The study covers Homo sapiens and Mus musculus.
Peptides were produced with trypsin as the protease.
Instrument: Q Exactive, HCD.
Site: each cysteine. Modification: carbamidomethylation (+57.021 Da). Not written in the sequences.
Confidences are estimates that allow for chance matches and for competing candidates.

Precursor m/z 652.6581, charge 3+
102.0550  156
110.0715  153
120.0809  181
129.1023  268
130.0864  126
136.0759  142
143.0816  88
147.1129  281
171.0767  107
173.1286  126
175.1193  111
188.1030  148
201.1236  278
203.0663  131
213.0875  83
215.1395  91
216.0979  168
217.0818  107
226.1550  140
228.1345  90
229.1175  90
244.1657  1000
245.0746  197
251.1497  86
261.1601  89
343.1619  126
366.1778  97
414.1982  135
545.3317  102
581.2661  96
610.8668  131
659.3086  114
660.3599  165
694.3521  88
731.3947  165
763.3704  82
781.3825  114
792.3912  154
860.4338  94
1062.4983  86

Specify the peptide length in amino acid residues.
The peptide has 18 residues.

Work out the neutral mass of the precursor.
Taking the proton mass 1.00728 off the m/z and then multiplying by 3 gives 1954.952 Da.

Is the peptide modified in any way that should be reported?
Modifications to report: none.

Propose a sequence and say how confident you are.
NTDIHLSISDEADSTIPK (0.99)

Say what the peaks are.
147.1129 = y1, 244.1657 = y2, 545.3317 = y5, 660.3599 = y6, 731.3947 = y7, 860.4338 = y8, 1062.4983 = y10, 216.0979 = b2, 581.2661 = b5, 694.3521 = b6, 781.3825 = b7, 129.1023 = y1-H2O, 130.0864 = y1-NH3, 226.1550 = y2-H2O, 763.3704 = b7-H2O, 188.1030 = a2, 173.1286 = internal LS-CO, 201.1236 = internal LS, 203.0663 = internal SD, 215.1395 = internal TI, 217.0818 = internal TD, 229.1175 = internal DI, 245.0746 = internal DE, 251.1497 = internal IH, 366.1778 = internal DIH, 102.0550 = imm. E, 110.0715 = imm. H

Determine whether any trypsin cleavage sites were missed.
Missed sites: 0.

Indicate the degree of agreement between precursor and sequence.
We calculate m/z 652.6567, so the error is +2.1 ppm.

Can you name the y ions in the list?
y1, y2, y5, y6, y7, y8 and y10.

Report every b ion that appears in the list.
b2, b5, b6 and b7.